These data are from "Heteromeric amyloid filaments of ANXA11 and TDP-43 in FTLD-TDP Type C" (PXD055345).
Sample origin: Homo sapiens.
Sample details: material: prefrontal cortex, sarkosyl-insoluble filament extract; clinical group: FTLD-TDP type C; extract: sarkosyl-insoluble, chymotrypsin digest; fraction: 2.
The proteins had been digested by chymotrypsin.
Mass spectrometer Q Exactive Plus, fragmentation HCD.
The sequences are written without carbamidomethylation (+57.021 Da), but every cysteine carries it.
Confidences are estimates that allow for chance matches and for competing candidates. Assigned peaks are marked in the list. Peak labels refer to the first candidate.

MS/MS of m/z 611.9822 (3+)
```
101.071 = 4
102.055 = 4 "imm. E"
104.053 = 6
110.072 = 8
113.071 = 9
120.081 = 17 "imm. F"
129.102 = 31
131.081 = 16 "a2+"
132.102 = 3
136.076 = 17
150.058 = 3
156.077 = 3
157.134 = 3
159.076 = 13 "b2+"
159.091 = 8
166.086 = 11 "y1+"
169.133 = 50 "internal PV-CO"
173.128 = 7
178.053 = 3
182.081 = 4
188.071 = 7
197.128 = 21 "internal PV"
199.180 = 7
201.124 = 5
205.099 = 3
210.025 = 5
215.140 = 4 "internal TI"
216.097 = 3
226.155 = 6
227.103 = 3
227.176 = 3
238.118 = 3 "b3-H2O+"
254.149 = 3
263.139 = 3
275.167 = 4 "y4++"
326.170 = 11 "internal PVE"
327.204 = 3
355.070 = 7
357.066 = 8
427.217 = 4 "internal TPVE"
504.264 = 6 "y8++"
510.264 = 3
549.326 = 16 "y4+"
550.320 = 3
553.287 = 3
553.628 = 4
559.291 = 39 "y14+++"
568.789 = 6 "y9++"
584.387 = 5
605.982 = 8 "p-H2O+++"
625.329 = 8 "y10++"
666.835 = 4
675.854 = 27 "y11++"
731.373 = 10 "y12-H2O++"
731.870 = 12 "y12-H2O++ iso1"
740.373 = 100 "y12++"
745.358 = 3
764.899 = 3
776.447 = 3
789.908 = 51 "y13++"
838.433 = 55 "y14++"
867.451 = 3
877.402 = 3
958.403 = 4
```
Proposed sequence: GTPVETIELTEDRRAF, high
PTMs: none | Chemical formula: C79H128N22O28 | Share of listed intensity explained: 70% | Bond coverage: 9 of 15 | Source protein: Multifunctional protein CAD (CAD, P27708) | Location: 503-518 | Order not fixed by the main ion series: G1-T2, L9-D12, R13-A15